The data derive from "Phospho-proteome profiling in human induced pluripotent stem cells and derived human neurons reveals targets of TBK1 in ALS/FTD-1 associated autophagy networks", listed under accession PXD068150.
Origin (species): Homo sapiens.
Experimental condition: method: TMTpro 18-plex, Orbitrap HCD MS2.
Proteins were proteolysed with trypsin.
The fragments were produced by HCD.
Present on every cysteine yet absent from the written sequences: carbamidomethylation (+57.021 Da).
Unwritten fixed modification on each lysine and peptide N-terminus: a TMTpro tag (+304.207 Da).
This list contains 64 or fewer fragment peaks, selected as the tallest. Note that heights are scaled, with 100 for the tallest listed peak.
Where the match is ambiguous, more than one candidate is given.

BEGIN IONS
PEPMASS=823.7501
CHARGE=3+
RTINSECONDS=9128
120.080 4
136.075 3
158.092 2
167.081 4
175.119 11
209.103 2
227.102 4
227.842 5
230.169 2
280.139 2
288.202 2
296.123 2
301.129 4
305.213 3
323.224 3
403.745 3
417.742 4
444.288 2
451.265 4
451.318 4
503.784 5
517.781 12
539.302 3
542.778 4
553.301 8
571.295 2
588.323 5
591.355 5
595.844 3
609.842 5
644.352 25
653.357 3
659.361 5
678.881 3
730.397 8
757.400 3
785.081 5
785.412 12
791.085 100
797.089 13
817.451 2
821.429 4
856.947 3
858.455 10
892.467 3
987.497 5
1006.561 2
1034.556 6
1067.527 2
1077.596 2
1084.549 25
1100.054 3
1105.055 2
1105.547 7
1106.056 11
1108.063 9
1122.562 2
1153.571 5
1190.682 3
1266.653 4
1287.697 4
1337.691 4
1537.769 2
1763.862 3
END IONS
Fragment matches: 175.119 y1, 288.202 y2, 451.265 y3, 588.323 y4, 659.361 y5, 730.397 y6, 858.455 y7, 987.497 y8, 1084.549 y9, 542.778 y9++, 417.742 b4++, 1034.556 b6, 517.781 b6++, 553.301 b7++, 609.842 b8++, 158.092 y1-NH3, 571.295 y4-NH3, 1067.527 y9-NH3, 1153.571 y10-H3PO4, 1266.653 y11-H3PO4, 1337.691 y12-H3PO4, 1537.769 y14-H3PO4, 1763.862 y16-H3PO4, 591.355 b2-NH3, 817.451 b4-NH3, 1287.697 b9-H3PO4, 644.352 b9-H3PO4++, 757.400 b11-H3PO4++, 821.429 b12-H3PO4++, 856.947 b13-H3PO4++, 892.467 b14-H3PO4++, 1006.561 a6, 791.085 precursor-H3PO4+++, 209.103 internal AH, 227.102 internal PE, 280.139 internal AAH, 301.129 internal HY, 120.080 immonium F, 136.075 immonium Y, 305.213 tag ion
Peptide call: RFPEAEALS[Phospho]PEQAAHYLR
Match confidence: very high
Mods: phosphorylation on S9 | Molecular formula: C101[13C]7H167N28[15N]2O34P | Matched intensity: 74% | Bonds covered: 13 of 17 | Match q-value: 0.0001